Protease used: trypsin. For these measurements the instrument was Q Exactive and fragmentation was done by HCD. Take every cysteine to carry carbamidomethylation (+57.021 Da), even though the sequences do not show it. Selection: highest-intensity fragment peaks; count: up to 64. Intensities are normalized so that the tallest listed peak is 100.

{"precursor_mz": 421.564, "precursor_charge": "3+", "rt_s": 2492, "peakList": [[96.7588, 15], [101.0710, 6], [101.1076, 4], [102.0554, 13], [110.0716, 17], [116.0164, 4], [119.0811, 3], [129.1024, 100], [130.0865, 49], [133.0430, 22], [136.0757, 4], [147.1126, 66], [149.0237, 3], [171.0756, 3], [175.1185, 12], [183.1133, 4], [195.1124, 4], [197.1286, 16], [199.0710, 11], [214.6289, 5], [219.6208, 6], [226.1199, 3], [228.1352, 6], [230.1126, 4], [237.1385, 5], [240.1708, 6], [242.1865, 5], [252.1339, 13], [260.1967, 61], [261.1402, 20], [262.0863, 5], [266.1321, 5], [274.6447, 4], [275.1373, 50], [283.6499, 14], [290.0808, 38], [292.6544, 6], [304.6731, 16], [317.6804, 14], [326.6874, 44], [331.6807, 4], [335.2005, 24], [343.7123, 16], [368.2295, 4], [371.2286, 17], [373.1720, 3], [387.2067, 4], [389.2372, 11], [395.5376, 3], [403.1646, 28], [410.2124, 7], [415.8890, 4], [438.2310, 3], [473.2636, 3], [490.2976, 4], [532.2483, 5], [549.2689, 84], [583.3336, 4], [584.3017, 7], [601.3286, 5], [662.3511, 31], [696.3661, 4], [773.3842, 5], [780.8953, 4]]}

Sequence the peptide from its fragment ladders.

The precursor is at m/z 421.564, its charge is 3+, and its neutral mass is 1261.670 Da.

With water plus a proton (19.018) as the starting point, the y ladder from the C-terminus reads:
y1 147.1126: +128.0948 = K
y2 260.1967: +113.0841 = L/I
y3 389.2372: +129.0405 = E
y4 549.2689: +160.0317 = C(+57.02)
y5 662.3511: +113.0822 = L/I
The last y ion falls 600.33 short of MH+, which corresponds to an unassigned stretch

b series read N-terminus first; origin at a proton (1.007):
b 473.2636: +472.2563 = an unassigned stretch
b 601.3286: +128.0650 = Q

From these steps alone: (472.2563 Da)QLCELK. L is written for L/I.

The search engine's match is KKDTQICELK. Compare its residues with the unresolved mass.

472.2563 = KKDT (calculated 472.265)
Total: 1261.670 Da calculated, 1261.670 Da from the precursor.

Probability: 0.99
Ion assignments: [(147.1126, "y1"), (260.1967, "y2"), (389.2372, "y3"), (549.2689, "y4"), (275.1373, "y4++"), (662.3511, "y5"), (331.6807, "y5++"), (129.1024, "b2++"), (473.2636, "b4"), (237.1385, "b4++"), (601.3286, "b5"), (130.0865, "y1-NH3"), (242.1865, "y2-H2O"), (371.2286, "y3-H2O"), (532.2483, "y4-NH3"), (266.1321, "y4-H2O++"), (773.3842, "y6-NH3"), (240.1708, "b2-NH3"), (228.1352, "b4-H2O++"), (584.3017, "b5-NH3"), (292.6544, "b5-NH3++"), (101.1076, "a1"), (415.8890, "precursor-NH3+++"), (230.1126, "TQ internal"), (262.0863, "CE-CO internal"), (290.0808, "CE internal"), (403.1646, "ICE internal"), (101.0710, "Imm-Q"), (102.0554, "Imm-E"), (133.0430, "Imm-C(cam)")]